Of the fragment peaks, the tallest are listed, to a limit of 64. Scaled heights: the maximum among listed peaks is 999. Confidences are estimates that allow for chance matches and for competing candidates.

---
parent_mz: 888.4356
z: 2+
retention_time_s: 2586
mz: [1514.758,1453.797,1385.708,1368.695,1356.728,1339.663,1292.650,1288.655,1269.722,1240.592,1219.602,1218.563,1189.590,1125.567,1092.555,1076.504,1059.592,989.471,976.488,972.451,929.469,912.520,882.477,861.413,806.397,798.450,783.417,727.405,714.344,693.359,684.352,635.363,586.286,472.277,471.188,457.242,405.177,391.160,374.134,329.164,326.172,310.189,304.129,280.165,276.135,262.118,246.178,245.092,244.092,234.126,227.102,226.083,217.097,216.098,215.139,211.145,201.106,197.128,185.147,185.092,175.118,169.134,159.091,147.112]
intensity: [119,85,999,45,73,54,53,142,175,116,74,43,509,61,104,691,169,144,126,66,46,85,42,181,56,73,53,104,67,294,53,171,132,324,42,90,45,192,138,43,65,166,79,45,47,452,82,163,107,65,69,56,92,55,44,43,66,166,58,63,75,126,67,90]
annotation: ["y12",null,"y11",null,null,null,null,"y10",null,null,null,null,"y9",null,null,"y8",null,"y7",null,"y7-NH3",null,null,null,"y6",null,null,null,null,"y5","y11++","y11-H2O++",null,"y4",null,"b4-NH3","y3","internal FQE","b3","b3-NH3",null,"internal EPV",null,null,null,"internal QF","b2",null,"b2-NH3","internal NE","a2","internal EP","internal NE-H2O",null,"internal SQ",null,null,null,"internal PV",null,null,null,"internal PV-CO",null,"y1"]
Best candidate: FNEPVLSQFQEFYK (0.99)
Monoisotopic mass: 1774.8566 Da | Precursor error: +0.0 ppm | Share of listed intensity explained: 64% | Residues the ladder does not order: F1-N2, F12-Y13
Another precursor seems to contribute: SSFPSPIFGGNLVPEVK/2 at m/z 887.97, with y4 = 472.28, y9 = 912.52, y12 = 1269.72, y14 = 1453.80

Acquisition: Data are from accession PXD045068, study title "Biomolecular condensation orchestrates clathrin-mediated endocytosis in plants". Biological source: Arabidopsis thaliana. Proteolysis was carried out with trypsin. The instrument used was Q Exactive.